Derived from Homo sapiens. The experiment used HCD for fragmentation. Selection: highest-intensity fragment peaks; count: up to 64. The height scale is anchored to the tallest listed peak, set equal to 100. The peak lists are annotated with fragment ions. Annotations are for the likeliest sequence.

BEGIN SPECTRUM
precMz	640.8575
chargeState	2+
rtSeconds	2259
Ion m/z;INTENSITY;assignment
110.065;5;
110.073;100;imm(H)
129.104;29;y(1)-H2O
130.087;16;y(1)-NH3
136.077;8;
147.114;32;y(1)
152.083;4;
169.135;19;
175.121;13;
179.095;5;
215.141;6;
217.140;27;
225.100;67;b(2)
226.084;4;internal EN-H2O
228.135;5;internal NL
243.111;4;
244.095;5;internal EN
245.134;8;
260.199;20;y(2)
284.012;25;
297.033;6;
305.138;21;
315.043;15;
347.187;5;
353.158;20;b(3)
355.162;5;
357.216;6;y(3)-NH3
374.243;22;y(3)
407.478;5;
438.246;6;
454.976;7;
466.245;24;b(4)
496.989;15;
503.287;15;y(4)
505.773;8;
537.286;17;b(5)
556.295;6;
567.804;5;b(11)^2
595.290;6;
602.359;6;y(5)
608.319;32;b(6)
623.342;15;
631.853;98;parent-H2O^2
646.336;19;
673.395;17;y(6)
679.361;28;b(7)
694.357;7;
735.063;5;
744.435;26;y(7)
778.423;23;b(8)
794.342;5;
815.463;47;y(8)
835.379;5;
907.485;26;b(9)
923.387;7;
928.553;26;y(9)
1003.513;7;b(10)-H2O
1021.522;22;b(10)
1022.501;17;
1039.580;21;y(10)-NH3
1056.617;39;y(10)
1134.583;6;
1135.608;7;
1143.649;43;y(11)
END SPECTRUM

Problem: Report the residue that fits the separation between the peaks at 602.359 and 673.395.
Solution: The residue mass of alanine (A) is 71.037, which matches the gap of 71.036.

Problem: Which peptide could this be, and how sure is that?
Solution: HSQLAAAVENLK, 99%

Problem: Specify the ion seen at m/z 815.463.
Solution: The ion y(8) gives the peak at m/z 815.463; it corresponds to the last 8 residues (AAAVENLK), charge 1+.